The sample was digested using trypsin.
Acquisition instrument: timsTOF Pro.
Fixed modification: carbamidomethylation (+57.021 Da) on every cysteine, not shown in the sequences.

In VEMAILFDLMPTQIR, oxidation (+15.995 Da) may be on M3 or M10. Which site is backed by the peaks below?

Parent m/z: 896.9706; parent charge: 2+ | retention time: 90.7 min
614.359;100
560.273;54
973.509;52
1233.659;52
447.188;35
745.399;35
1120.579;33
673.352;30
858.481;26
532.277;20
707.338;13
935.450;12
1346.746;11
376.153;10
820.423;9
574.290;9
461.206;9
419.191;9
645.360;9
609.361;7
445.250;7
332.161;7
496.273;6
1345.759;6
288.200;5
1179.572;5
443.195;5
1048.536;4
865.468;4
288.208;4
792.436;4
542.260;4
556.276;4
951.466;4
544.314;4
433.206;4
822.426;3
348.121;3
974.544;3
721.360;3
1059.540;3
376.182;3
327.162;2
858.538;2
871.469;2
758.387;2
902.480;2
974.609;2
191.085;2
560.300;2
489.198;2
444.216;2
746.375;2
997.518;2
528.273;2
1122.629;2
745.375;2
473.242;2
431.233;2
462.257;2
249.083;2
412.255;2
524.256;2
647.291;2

The fragment evidence, b4+ at 447.188, y8+ at 973.509 and y10+ at 1233.659, agrees with M3 but not with M10. It sits on M3: VEM[Oxidation]AILFDLMPTQIR.

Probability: 0.99
Matched peaks: 288.200 [y2+], 614.359 [y5+], 745.399 [y6+], 858.481 [y7+], 973.509 [y8+], 1120.579 [y9+], 1233.659 [y10+], 1346.746 [y11+], 376.153 [b3+], 447.188 [b4+], 560.273 [b5+], 673.352 [b6+], 820.423 [b7+], 935.450 [b8+], 1048.536 [b9+], 1179.572 [b10+], 496.273 [b5-CH4SO+], 542.260 [b5-H2O+], 609.361 [b6-CH4SO+], 419.191 [a4+], 532.277 [a5+], 645.360 [a6+], 327.162 [int(PTQ)], 332.161 [int(M[Oxidation]AI)], 348.121 [int(EM[Oxidation]A)], 376.182 [int(LFD)], 461.206 [int(EM[Oxidation]AI)]